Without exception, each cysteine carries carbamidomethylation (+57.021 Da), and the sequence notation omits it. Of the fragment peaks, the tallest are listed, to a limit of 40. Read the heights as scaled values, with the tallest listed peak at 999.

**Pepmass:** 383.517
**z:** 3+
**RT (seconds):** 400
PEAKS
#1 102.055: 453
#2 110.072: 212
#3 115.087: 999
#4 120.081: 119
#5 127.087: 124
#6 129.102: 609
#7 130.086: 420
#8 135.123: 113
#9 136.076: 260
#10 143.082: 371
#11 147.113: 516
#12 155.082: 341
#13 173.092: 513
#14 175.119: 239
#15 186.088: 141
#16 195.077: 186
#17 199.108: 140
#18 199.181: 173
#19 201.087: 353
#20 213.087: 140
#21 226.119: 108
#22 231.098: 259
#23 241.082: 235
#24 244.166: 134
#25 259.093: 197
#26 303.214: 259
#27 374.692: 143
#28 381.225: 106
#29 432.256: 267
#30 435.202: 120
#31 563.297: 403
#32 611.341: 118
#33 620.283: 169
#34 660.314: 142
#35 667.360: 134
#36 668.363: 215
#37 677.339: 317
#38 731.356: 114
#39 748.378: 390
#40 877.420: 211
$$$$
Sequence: AAEEANMERK, 99%
Formula: C45H77N15O18S
Calculated mass: 1147.5292 Da
Matched intensity: 70%
Bonds covered: 8 of 9
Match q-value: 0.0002
Residues the ladder does not order: none
Peak assignments: 147.11: y1 | 303.21: y2 | 432.26: y3 | 563.30: y4 | 677.34: y5 | 748.38: y6 | 374.69: y6++ | 877.42: y7 | 143.08: b2 | 129.10: y1-H2O | 130.09: y1-NH3 | 660.31: y5-NH3 | 731.36: y6-NH3 | 115.09: a2 | 173.09: int. AE-CO | 186.09: int. AN | 201.09: int. AE | 231.10: int. EE-CO | 241.08: int. EE-H2O | 259.09: int. EE | 102.06: imm. E

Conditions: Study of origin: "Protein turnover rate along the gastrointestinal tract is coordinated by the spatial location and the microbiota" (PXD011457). The sample was prepared from Mus musculus. Experimental condition: treatment: germ-free. Proteolytic enzyme: trypsin. The spectra were recorded with HCD fragmentation.